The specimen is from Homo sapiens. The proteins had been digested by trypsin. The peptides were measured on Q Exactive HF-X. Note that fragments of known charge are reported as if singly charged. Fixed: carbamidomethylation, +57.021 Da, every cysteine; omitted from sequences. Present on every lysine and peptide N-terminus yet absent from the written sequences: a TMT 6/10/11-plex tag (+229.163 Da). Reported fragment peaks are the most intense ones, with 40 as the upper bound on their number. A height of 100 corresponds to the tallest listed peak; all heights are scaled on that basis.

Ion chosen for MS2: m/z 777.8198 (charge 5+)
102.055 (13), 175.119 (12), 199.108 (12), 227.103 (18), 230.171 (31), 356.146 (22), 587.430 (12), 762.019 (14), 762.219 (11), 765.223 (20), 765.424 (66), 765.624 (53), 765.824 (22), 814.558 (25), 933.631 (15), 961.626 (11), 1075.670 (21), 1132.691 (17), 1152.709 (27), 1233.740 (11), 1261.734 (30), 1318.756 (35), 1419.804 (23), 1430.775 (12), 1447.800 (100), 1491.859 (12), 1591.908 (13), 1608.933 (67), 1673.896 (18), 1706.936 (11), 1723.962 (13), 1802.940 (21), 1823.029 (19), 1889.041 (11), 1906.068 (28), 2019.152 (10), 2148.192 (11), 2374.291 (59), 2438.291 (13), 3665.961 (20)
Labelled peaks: 102.055 = imm(E) | 175.119 = y1 | 199.108 = int. EP-CO | 227.103 = int. EP | 230.171 = whole tag | 356.146 = int. EPE | 587.430 = b1 | 814.558 = b3 | 933.631 = a4 | 961.626 = b4 | 1075.670 = b5 | 1132.691 = b6 | 1152.709 = y8 | 1233.740 = a7 | 1261.734 = b7 | 1318.756 = b8 | 1419.804 = a9 | 1430.775 = b9-NH3 | 1447.800 = b9 | 1591.908 = y11-NH3 | 1608.933 = y11 | 1673.896 = b11 | 1706.936 = y12-NH3 | 1723.962 = y12 | 1802.940 = b12 | 1823.029 = y13 | 1906.068 = y14-CH4SO | 2019.152 = y15-CH4SO | 2148.192 = y16-CH4SO | 2374.291 = y18-CH4SO | 2438.291 = y18
Peptide call: KLNFNGEGEPEELM[+15.9949]VDNWRPAQPLKNR, firm, 99%
Chemical formula: C163[13C]12H277N44[15N]3O50S
Error: +0.4 ppm
Matched intensity: 76%
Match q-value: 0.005
From protein: Carbonic anhydrase 2 (CA2, P00918)
Residues: 227-253
Measured neutral mass: 3884.063 Da